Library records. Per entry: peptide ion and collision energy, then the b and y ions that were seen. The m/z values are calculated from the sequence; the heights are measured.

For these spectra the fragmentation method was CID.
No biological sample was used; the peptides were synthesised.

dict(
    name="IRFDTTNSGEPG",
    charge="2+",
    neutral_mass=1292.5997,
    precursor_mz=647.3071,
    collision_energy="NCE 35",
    mz=[359.16, 424.72, 446.19, 496.74, 532.29, 560.23, 561.26, 590.77, 609.79, 633.34, 734.38, 762.33, 848.43, 935.46, 992.48, 1024.42, 1121.52],
    RelativeIntensity=[1, 1, 2, 2, 4, 5, 17, 2, 17, 5, 2, 1, 4, 4, 3, 2, 100],
    ann=["y4", "b7++", "y5", "b9++", "b4", "y6", "b10++", "y11++", "b11++", "b5", "b6", "y8", "b7", "b8", "b9", "y10", "b10"]
)

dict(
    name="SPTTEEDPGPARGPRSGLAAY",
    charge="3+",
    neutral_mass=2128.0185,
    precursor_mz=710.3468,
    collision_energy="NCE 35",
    mz=[369.20, 516.23, 559.81, 608.33, 619.79, 636.84, 645.27, 685.37, 742.88, 760.30, 807.41, 871.93, 903.44, 922.45, 938.96, 972.97, 974.48],
    RelativeIntensity=[1, 3, 2, 1, 1, 5, 2, 100, 10, 42, 18, 25, 2, 29, 7, 24, 21],
    ann=["y7++", "b5", "y11++", "y12++", "b12++", "y13++", "b6", "y14++", "y15++", "b7", "y16++", "y17++", "b18++", "y18++", "b19++", "y19++", "b20++"]
)

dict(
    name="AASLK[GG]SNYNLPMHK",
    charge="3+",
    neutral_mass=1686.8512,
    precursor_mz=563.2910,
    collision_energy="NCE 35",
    mz=[230.11, 256.64, 313.18, 343.20, 370.20, 451.73, 475.24, 508.75, 512.26, 532.26, 552.27, 585.34, 588.80, 625.35, 672.37, 673.34, 702.85, 729.88, 739.39, 771.38, 773.40, 786.41, 808.91, 902.46],
    RelativeIntensity=[2, 1, 1, 1, 1, 7, 2, 7, 26, 3, 26, 9, 4, 7, 2, 29, 2, 24, 8, 4, 100, 3, 2, 2],
    ann=["b3", "y4++", "y5++", "b4", "y6++", "y7++", "b8++", "y8++", "y4", "b9++", "y9++", "b5", "b10++", "y5", "b6", "y10++", "b12++", "y11++", "y6", "b13++", "y12++", "b7", "y13++", "y7"]
)

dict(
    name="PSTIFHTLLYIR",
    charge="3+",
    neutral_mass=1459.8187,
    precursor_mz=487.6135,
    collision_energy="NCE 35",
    mz=[185.09, 288.20, 342.18, 392.70, 449.25, 451.27, 458.27, 505.79, 531.81, 546.29, 564.35, 588.35, 638.87, 677.43, 682.39, 683.35, 778.48],
    RelativeIntensity=[14, 5, 29, 33, 19, 24, 10, 5, 24, 10, 48, 14, 95, 33, 100, 10, 33],
    ann=["b2", "y2", "b6++", "b7++", "b8++", "y3", "y7++", "b9++", "y8++", "b5", "y4", "y9++", "y10++", "y5", "y11++", "b6", "y6"]
)

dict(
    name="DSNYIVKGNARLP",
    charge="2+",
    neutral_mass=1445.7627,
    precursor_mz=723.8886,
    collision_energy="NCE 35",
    mz=[317.11, 385.26, 427.76, 456.29, 480.17, 484.31, 496.25, 565.84, 570.34, 593.26, 609.81, 622.86, 627.36, 666.36, 692.33, 755.45, 854.52, 967.60, 991.48, 1130.67],
    RelativeIntensity=[14, 3, 10, 2, 50, 21, 2, 18, 2, 24, 6, 20, 13, 82, 20, 2, 100, 42, 6, 7],
    ann=["b3", "y3", "y8++", "y4", "b4", "y9++", "b9++", "y10++", "y5", "b5", "b11++", "y11++", "y6", "b12++", "b6", "y7", "y8", "y9", "b9", "y10"]
)

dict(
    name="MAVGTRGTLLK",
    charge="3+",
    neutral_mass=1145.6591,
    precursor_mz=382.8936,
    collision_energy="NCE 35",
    mz=[203.08, 302.15, 423.26, 472.80, 508.32],
    RelativeIntensity=[17, 4, 30, 100, 89],
    ann=["b2", "b3", "y8++", "y9++", "y10++"]
)

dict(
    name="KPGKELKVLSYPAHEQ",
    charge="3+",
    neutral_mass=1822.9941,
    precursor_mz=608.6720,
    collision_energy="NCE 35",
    mz=[226.15, 242.61, 276.12, 283.18, 291.14, 327.20, 372.67, 391.25, 411.27, 413.18, 440.78, 472.73, 484.22, 497.33, 522.26, 540.31, 581.27, 586.31, 622.37, 642.85, 653.40, 670.90, 706.42, 707.37, 744.33, 771.42, 774.95, 781.49, 799.93, 831.36, 839.47, 848.46, 880.56, 944.45, 993.65, 1043.52, 1284.69],
    RelativeIntensity=[6, 2, 5, 2, 2, 2, 4, 19, 3, 8, 29, 4, 5, 50, 10, 26, 73, 4, 43, 14, 12, 2, 12, 10, 31, 3, 64, 17, 18, 100, 53, 80, 7, 33, 2, 12, 2],
    ann=["b2", "y4++", "y2", "b3", "y5++", "b6++", "y6++", "b7++", "b4", "y3", "b8++", "y8++", "y4", "b9++", "y9++", "b5", "y5", "y10++", "b11++", "y11++", "b6", "b12++", "b13++", "y12++", "y6", "y13++", "b14++", "b7", "y14++", "y7", "b15++", "y15++", "b8", "y8", "b9", "y9", "y11"]
)

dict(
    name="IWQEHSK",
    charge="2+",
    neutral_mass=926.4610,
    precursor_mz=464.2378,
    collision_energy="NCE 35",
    mz=[147.11, 234.14, 300.17, 314.66, 371.20, 407.70, 428.23, 500.25, 557.27, 628.30, 694.33, 781.36, 814.38],
    RelativeIntensity=[2, 7, 37, 1, 6, 33, 6, 16, 3, 100, 10, 6, 20],
    ann=["y1", "y2", "b2", "y5++", "y3", "y6++", "b3", "y4", "b4", "y5", "b5", "b6", "y6"]
)

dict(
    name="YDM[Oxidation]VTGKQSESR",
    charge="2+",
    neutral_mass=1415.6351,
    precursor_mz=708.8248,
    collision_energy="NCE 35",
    mz=[262.15, 426.13, 478.23, 525.20, 569.78, 606.28, 627.29, 734.38, 791.40, 892.45, 991.52, 1155.50],
    RelativeIntensity=[28, 22, 17, 6, 100, 28, 17, 11, 50, 78, 22, 17],
    ann=["y2", "b3", "y4", "b4", "y10++", "y5", "y11++", "y6", "y7", "y8", "y9", "b10"]
)

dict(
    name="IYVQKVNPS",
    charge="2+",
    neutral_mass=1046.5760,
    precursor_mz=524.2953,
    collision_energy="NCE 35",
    mz=[203.10, 277.15, 317.15, 366.23, 376.22, 386.22, 416.21, 423.25, 467.75, 471.77, 504.28, 544.31, 632.38, 672.37, 731.45, 771.44, 845.49, 934.50, 942.54],
    RelativeIntensity=[29, 41, 4, 1, 13, 17, 10, 4, 20, 32, 8, 14, 3, 39, 9, 100, 37, 8, 2],
    ann=["y2", "b2", "y3", "b6++", "b3", "y7++", "y4", "b7++", "y8++", "b8++", "b4", "y5", "b5", "y6", "b6", "y7", "b7", "y8", "b8"]
)